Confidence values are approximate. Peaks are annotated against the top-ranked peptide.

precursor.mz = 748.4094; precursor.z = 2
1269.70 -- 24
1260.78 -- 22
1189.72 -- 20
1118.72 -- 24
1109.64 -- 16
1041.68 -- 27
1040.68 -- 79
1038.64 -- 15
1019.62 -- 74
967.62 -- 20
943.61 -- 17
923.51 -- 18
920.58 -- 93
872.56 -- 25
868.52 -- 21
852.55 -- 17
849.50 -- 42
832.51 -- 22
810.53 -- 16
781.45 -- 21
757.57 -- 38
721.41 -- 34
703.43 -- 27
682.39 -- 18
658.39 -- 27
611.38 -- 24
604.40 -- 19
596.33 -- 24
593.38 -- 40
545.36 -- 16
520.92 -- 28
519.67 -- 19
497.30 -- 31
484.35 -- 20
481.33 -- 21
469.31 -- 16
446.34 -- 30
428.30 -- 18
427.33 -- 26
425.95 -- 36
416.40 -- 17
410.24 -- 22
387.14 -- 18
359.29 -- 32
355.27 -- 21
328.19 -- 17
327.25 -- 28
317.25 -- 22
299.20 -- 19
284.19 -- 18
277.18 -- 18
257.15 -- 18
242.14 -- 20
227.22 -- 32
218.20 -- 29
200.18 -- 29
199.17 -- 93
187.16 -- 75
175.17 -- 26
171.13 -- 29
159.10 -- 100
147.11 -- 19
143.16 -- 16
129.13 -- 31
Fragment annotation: 175.17 is y1, 199.17 is a2, 227.22 is b2, 359.29 is y3, 520.92 is y10(2+), 545.36 is y5, 596.33 is a6, 658.39 is y6, 721.41 is b7-H2O, 757.57 is y7, 872.56 is y8, 943.61 is y9, 1040.68 is y10, 1041.68 is y10 isotope, 1109.64 is a11, 1269.70 is y12
Assignment: LINDPADVIADALR
Assignment confidence: secure, 99%
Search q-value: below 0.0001
Species: Mycolicibacterium smegmatis
Observed mass: 1494.804 Da

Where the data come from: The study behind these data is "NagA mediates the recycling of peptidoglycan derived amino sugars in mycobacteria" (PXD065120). Taxonomy: Mycolicibacterium smegmatis. Sample conditions: material: whole cells; medium: Middlebrook 7H9; time: mid-exponential phase (OD600 0.8); genotype: wild type. The protease here was trypsin. Analysis was carried out on Orbitrap Fusion. Fragment m/z values are accurate only to about 0.5.